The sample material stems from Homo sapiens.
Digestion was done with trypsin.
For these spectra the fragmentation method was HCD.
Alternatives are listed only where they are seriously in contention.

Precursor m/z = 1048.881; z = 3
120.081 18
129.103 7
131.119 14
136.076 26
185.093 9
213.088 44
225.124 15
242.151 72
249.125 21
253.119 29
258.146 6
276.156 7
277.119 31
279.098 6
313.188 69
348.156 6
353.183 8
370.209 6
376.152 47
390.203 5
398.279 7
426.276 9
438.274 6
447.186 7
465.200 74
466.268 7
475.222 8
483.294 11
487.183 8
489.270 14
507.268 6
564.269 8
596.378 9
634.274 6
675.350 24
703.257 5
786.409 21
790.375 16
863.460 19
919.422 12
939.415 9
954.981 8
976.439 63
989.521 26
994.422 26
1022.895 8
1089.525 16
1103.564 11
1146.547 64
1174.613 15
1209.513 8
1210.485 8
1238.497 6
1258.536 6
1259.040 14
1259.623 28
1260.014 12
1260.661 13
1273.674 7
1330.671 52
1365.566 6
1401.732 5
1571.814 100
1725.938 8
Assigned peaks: 1571.814 -> y14+ | 242.151 -> int. ALG | 313.188 -> int. IQA | 1146.547 -> y10+ | 976.439 -> y8+ | 1330.671 -> y12+ | 1259.623 -> y11+ | 136.076 -> immonium Y | 675.350 -> y5+ | 786.409 -> y14++ | 120.081 -> immonium F | 1089.525 -> y9+ | 790.375 -> y6+ | 489.270 -> y4+ | 919.422 -> y7+ | 426.276 -> int. IQAL | 129.103 -> y1-H2O+ | 276.156 -> y2+ | 370.209 -> int. QALG | 258.146 -> y2-H2O+
Best hit: RFKRSAQFFNYKIQALGLGEDWNVEK, probability 0.90
PTMs: none | Theoretical neutral mass: 3143.6305 Da | Precursor neutral mass: 3143.621 Da | Residues the ladder does not order: R1-K12, I13-Q14, N23-V24, E25-K26